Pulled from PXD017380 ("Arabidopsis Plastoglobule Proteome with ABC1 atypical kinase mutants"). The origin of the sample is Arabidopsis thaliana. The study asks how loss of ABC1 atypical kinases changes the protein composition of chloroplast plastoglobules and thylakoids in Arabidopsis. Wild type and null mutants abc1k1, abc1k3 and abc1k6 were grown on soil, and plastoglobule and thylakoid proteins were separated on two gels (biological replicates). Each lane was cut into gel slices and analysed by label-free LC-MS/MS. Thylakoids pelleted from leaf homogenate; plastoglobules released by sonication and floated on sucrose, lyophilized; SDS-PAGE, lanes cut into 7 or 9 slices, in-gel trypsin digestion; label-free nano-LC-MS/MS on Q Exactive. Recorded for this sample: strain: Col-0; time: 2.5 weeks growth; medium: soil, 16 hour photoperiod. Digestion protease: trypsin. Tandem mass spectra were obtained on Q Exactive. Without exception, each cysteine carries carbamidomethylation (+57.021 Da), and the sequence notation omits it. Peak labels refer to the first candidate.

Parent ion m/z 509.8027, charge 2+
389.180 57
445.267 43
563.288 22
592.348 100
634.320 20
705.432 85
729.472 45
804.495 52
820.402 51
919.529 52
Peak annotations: 592.348 = y5, 705.432 = y6, 804.495 = y7, 919.529 = y8
Proposed sequence: VDVLFANIK
Estimated probability: 0.99
Mods: none; Molecular formula: C48H79N11O13; Precursor mass error: +4.9 ppm; Matched intensity: 55%; Cleavages seen: 4 of 8; Measured neutral mass: 1017.591 Da; Stretches of unproven order: F5-K9